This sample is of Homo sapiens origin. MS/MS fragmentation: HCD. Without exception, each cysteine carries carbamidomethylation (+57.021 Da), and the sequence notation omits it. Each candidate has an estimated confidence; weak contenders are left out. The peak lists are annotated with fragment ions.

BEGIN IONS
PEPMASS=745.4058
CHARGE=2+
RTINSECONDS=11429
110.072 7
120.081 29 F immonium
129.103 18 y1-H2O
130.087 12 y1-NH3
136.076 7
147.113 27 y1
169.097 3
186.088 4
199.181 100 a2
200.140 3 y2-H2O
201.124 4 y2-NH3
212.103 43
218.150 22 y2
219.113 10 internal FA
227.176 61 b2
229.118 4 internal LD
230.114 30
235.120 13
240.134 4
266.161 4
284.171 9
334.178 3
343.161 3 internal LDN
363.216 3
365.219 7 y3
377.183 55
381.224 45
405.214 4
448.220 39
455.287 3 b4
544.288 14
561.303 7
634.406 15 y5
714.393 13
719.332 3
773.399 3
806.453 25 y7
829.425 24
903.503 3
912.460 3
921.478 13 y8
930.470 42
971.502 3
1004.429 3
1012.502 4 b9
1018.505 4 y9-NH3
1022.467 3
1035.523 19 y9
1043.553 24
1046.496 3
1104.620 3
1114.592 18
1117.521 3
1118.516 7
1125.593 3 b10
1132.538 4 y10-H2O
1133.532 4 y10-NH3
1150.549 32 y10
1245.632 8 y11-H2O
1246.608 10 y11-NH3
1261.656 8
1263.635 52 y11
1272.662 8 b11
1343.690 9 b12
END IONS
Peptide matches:
- LILDNDGDRLFAK (99%)
PTMs: none; Molecular formula: C66H108N18O21; Precursor mass error: +2.3 ppm; Matched intensity: 53%; Species: Homo sapiens; Observed mass: 1488.797 Da